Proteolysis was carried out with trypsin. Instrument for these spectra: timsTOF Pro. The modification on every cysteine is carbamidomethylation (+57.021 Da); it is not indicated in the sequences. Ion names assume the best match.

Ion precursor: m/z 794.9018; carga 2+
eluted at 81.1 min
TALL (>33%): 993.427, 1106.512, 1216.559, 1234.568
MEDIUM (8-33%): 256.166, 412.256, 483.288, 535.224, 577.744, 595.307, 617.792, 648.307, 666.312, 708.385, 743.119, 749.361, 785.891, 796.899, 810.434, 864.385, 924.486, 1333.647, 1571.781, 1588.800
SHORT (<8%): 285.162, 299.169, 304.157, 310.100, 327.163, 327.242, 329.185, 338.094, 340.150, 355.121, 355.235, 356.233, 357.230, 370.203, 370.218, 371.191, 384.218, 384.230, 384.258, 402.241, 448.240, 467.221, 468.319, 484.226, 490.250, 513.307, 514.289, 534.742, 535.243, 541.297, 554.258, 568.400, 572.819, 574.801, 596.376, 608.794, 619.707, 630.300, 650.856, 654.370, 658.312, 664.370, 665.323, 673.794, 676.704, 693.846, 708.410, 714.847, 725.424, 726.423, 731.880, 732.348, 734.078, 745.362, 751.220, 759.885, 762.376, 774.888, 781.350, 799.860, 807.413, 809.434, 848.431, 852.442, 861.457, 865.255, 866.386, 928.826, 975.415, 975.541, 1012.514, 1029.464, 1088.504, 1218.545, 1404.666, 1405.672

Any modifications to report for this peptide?
None to report.

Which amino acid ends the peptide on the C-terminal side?
R, that is, arginine.

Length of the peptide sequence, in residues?
Its length is 14 residues.

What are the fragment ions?
mz,ion
256.166,b3
299.169,internal AVQ
304.157,y2
355.235,b4
371.191,internal QLE
412.256,internal IAVQ
483.288,b5
535.224,y4
596.376,b6
608.794,y10-H2O²⁺
617.792,y10²⁺
630.300,y5-H2O
648.307,y5
658.312,y11-H2O²⁺
693.846,y12-H2O²⁺
708.385,b7-NH3
725.424,b7
732.348,y6-NH3
749.361,y6
785.891,precursor-H2O²⁺
864.385,y7
975.415,y8-H2O
993.427,y8
1088.504,y9-H2O
1106.512,y9
1216.559,y10-H2O
1234.568,y10
1333.647,y11
1404.666,y12
1405.672,y12 M+1
1588.800,precursor

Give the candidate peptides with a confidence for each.
AIAVQLEDTICAER
Assignment confidence: 0.99

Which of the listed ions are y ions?
y2, y4, y5, y6, y7, y8, y9, y10, y11 and y12.